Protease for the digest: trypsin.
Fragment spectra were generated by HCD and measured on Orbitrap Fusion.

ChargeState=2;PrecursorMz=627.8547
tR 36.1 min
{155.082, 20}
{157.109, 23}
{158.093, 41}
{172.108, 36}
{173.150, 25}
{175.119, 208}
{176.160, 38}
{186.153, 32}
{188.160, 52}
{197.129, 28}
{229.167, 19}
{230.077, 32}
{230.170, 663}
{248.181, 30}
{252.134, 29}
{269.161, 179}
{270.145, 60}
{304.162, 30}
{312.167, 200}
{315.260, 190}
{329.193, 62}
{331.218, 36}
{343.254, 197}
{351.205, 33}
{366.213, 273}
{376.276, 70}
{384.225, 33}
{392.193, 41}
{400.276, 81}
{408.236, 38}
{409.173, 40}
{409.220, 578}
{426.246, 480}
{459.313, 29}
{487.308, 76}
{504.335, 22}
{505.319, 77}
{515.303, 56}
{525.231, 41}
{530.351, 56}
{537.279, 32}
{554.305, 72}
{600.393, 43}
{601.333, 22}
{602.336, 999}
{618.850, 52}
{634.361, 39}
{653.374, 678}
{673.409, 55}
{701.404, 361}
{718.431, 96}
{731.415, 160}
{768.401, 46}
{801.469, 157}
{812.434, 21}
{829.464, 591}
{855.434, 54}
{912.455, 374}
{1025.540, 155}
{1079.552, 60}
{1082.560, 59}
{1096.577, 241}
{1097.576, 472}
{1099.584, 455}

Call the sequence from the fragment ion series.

Since the precursor at m/z 627.8547 has charge 2+, its neutral mass is 1253.695 Da.

y series | from C-terminus | start H2O + H+ (19.018):
y1 175.119: +156.101 = R
y3 329.193: +154.074 = a mass that would fit G + P
y4 426.246: +97.053 = P
y5 554.305: +128.059 = Q
y6 653.374: +99.069 = V
y7 768.401: +115.027 = D
y8 855.434: +87.033 = S
y9 912.455: +57.021 = G
The last y ion falls 342.25 short of MH+, which corresponds to L/I with the terminal +229.16

From the N-terminus, the b series, with one proton (1.007) as its origin:
b1 343.254: +342.247 = L/I with the terminal +229.16
b2 400.276: +57.022 = G
b3 487.308: +87.032 = S
b4 602.336: +115.028 = D
b5 701.404: +99.068 = V
b6 829.464: +128.060 = Q

Reading, N- to C-terminus: (+229.16)-LGSDVQP[154.074]R (unresolved stretches are given as masses). Any L could be I.

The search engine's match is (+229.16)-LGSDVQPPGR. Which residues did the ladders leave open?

Gap 154.074 -> PG (154.074)
The whole peptide comes to 1253.693 Da, against 1253.695 measured.

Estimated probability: 0.99
Peak assignments: 175.119 = y_1 +R, 329.193 = y_3 +PG, 426.246 = y_4 +P, 554.305 = y_5 +Q, 653.374 = y_6 +V, 768.401 = y_7 +D, 855.434 = y_8 +S, 912.455 = y_9 +G, 343.254 = b_1 +(+229.16)-L, 400.276 = b_2 +G, 487.308 = b_3 +S, 602.336 = b_4 +D, 701.404 = b_5 +V, 829.464 = b_6 +Q, 157.109 = y_1-H2O, 158.093 = y_1-NH3, 312.167 = y_3-NH3, 408.236 = y_4-H2O, 409.220 = y_4-NH3, 537.279 = y_5-NH3, 812.434 = b_6-NH3, 315.260 = a_1, 459.313 = a_3, 673.409 = a_5, 801.469 = a_6, 618.850 = precursor-H2O(2+), 155.082 = PG internal, 252.134 = PPG internal, 230.170 = whole tag